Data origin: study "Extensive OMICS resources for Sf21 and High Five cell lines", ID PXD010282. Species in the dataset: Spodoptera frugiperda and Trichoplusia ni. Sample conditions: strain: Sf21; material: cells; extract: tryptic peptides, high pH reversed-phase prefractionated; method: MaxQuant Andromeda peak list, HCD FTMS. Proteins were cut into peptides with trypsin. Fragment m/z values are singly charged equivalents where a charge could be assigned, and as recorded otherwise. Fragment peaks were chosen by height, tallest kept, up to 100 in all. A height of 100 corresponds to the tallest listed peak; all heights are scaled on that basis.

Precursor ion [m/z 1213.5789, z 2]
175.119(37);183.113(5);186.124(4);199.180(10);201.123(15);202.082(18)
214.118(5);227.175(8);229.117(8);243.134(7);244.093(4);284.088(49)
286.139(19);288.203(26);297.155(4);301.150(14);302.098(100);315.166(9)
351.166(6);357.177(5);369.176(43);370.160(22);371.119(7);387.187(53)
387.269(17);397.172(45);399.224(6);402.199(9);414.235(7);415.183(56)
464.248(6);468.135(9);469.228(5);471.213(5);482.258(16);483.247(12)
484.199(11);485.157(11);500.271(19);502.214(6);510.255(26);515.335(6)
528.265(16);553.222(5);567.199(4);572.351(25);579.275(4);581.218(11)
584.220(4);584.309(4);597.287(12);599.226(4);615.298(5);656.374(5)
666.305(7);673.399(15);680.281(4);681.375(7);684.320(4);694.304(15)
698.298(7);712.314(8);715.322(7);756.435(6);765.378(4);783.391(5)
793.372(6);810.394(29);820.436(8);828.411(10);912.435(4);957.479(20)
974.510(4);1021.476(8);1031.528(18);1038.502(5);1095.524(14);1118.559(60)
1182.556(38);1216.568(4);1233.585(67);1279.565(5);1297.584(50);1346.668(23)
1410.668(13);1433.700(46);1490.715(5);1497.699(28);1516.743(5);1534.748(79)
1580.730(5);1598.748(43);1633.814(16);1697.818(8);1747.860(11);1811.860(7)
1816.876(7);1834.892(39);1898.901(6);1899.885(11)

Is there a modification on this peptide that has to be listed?
Yes, dioxidation on W15 and oxidation on M16.

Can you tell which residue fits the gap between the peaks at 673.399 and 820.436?
The gap is 147.037, which matches methionine (M) with oxidation, residue mass 147.035.

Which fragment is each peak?
y(1) +R (175.119), y(2) +L (288.203), y(3) +V (387.269), y(4) +Q (515.335), y(5) +G (572.351), y(6) +T (673.399), y(7) +M(+15.99) (820.436), y(8) +W(+31.99) (1038.502), y(9) +G (1095.524), y(10) +S (1182.556), y(11) +D (1297.584), y(12) +I (1410.668), y(13) +S (1497.699), y(14) +T (1598.748), y(15) +V (1697.818), y(16) +N (1811.860), y(17) +S (1898.901), b(3) +EGD (302.098), b(4) +L (415.183), b(5) +I (528.265), b(6) +S (615.298), b(8) +NV (828.411), y(6)-NH3 (656.374), y(7)-CH4SO (756.435), y(8)-CH4SO (974.510), y(8)-NH3 (1021.476), y(9)-CH4SO (1031.528), y(10)-CH4SO (1118.559), y(11)-CH4SO (1233.585), y(11)-H2O (1279.565), y(12)-CH4SO (1346.668), y(13)-CH4SO (1433.700), y(14)-CH4SO (1534.748), y(14)-H2O (1580.730), y(15)-CH4SO (1633.814), y(16)-CH4SO (1747.860), y(17)-CH4SO (1834.892), b(3)-H2O (284.088), b(4)-H2O (397.172), b(5)-H2O (510.255), b(6)-H2O (597.287), b(7)-NH3 (712.314), b(8)-H2O (810.394), b(9)-NH3 (912.435), a(4) (387.187), a(5) (500.271), internal IS-H2O (183.113), internal NV-CO (186.124), internal LI-CO (199.180), internal IS (201.123), internal SN (202.082), internal NV (214.118), internal LI (227.175), internal DL (229.117), internal GDL (286.139), internal ISN-H2O (297.155), internal SNV (301.150), internal ISN (315.166), internal GDLI (399.224), internal SNVT (402.199), internal ISNV (414.235)

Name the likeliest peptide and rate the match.
EGDLISNVTSIDSGW(+31.99)M(+15.99)TGQVLR (0.90)

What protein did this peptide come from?
LIM zinc-binding domain-containing Nebulette isoform X1 (LOC118279653, A0A9R0E569, Spodoptera frugiperda), residues 339 to 360 (not unique: other genes encoding it, 2).